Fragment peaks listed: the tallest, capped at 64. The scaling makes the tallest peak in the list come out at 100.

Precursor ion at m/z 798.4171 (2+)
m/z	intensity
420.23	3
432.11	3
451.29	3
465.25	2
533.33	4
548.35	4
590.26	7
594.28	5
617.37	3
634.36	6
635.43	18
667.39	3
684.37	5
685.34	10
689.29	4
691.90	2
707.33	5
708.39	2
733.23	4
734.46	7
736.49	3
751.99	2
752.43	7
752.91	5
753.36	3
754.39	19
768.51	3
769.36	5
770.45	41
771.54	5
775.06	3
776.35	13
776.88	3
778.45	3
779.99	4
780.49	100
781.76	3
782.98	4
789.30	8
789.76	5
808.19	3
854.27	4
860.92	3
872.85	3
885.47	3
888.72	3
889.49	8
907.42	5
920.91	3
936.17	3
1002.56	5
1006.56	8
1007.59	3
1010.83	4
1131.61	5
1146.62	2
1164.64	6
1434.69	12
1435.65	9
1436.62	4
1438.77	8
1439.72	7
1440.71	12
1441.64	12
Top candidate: (+304.21)-C(+57.02)ELSIVGTPC(+57.02)R - 0.99
Chemical formula: C60[13C]7H115N17[15N]2O21S2
Backbone bonds with an ion: 7 of 10
From protein: ADAM metallopeptidase domain 18 (ADAM18, F7H3F8)
Species: Macaca mulatta
Observed mass: 1594.820 Da
Residues whose order the peaks leave open: S4-I5, P9-R11
Peak assignments: 432.11 y3; 533.33 y4; 590.26 y5; 1002.56 y9; 1131.61 y10; 465.25 b1; 594.28 b2; 707.33 b3; 907.42 b5; 1006.56 b6; 1164.64 b8; 776.35 b4-H2O; 1146.62 b8-H2O; 708.39 b3 M+1; 1007.59 b6 M+1

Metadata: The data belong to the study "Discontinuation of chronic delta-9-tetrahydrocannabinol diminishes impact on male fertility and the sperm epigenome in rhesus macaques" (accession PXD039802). The biological material was derived from Macaca mulatta. Sample conditions: run type: fraction series; material: seminal fluid; mixed conditions: pre-THC, moderate THC, heavy THC and post-discontinuation samples plus pooled reference. Proteins were subjected to digestion with trypsin. The spectra were recorded on Orbitrap Fusion. Fragment masses are of low resolution, good to about 0.5 m/z.